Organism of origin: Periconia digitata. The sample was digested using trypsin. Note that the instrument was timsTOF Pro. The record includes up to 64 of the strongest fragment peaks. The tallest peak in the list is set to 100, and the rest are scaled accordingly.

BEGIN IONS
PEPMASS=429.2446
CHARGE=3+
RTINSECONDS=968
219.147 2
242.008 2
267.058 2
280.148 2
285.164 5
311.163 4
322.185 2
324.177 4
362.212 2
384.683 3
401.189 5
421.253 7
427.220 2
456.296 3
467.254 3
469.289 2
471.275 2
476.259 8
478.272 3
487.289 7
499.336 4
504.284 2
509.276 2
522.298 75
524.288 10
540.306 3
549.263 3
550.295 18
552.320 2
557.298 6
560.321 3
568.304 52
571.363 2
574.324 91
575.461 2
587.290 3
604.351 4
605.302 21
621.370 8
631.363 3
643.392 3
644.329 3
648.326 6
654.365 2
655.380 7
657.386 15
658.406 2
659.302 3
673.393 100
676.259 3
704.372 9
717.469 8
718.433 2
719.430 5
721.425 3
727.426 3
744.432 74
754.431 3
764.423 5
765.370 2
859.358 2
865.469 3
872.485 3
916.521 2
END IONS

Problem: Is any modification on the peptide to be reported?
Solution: Negative.

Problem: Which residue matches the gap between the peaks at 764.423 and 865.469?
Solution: gap=101.046; residue=threonine (T); residue mass=101.048

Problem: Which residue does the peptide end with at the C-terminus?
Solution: R, that is, arginine.

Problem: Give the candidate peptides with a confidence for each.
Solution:
  SGPKPTPVTVFR (high)

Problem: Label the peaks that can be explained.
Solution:
y2 322.185
b7-H2O++ 324.177
y3 421.253
b5 467.254
y4-H2O 504.284
y4 522.298
a6 540.306
b6-H2O 550.295
b6 568.304
y5 621.370
b7-NH3 648.326
b8 764.423
b9 865.469
y8 916.521

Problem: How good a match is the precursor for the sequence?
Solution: Theoretical m/z 429.2470; mass error -5.5 ppm.

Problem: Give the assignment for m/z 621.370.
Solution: The peak at m/z 621.370 is assigned to y5, which represents the last 5 residues (VTVFR), charge 1+.